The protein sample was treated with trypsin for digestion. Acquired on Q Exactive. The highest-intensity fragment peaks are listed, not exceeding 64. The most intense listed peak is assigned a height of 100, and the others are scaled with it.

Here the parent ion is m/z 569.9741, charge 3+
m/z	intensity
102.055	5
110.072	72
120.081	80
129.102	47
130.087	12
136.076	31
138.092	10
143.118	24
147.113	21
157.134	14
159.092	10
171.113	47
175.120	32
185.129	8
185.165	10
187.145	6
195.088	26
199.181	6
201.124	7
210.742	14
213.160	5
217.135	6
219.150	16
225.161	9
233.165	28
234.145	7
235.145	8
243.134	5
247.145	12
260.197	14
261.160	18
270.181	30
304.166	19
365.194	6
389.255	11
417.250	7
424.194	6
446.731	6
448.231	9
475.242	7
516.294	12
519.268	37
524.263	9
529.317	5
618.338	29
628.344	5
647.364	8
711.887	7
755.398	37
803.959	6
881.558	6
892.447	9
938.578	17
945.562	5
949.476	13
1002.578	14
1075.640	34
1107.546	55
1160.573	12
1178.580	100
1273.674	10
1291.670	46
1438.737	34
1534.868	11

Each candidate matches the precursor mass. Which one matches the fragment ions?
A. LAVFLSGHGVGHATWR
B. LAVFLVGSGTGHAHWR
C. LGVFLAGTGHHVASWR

Answer: C, LGVFLAGTGHHVASWR. Matching b and y ions: 2 for A, 3 for B and 16 for C.

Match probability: 99%
What each peak is:
y1: 175.120
y3: 448.231
y4: 519.268
y5: 618.338
y6: 755.398
y7: 892.447
y7++: 446.731
y8: 949.476
y8++: 475.242
y10: 1107.546
y11: 1178.580
y12: 1291.670
y13: 1438.737
b2: 171.113
b3: 270.181
b4: 417.250
y11-H2O: 1160.573
a2: 143.118
a4: 389.255
internal LA-CO: 157.134
internal LA: 185.129
internal GH: 195.088
internal VF-CO: 219.150
internal FL-CO: 233.165
internal VF: 247.145
internal FL: 261.160
internal GVF: 304.166
imm H: 110.072
imm F: 120.081
imm W: 159.092